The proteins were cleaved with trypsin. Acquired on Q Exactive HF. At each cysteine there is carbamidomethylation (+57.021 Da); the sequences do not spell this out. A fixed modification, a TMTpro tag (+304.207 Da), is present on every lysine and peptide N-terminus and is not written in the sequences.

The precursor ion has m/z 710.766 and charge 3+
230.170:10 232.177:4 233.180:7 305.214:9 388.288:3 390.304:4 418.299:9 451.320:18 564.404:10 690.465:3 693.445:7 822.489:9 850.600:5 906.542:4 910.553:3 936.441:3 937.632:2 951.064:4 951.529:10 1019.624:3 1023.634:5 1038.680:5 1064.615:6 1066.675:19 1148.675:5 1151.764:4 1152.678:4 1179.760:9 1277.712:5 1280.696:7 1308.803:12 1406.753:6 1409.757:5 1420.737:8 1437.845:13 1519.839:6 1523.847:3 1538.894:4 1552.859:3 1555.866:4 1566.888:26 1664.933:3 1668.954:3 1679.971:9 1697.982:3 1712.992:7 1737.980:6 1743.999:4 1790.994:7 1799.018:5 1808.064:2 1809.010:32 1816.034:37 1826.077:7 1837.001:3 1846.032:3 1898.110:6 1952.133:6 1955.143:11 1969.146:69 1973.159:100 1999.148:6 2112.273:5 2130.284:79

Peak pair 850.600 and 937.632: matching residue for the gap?
The distance between the peaks is 87.032, which fits the residue mass of serine (S), 87.032.

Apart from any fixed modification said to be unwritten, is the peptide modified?
None to report.

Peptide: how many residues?
Residues: 10.

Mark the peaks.
prec (2130.284), b8 (1566.888), b4 (1066.675), y1 (451.320), b7 (1437.845), b6 (1308.803), y2 (564.404), y5 (951.529), b1 (418.299), y4 (822.489), b5 (1179.760), b9 (1679.971), cleaved tag (305.214), y9 (1712.992), y8 (1280.696), y3 (693.445), y6 (1064.615), b2 (850.600), a4 (1038.680), a1 (390.304), a8 (1538.894), a5 (1151.764), b3 (937.632)

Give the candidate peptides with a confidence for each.
1) IKSEIEEELK (confidence 99%)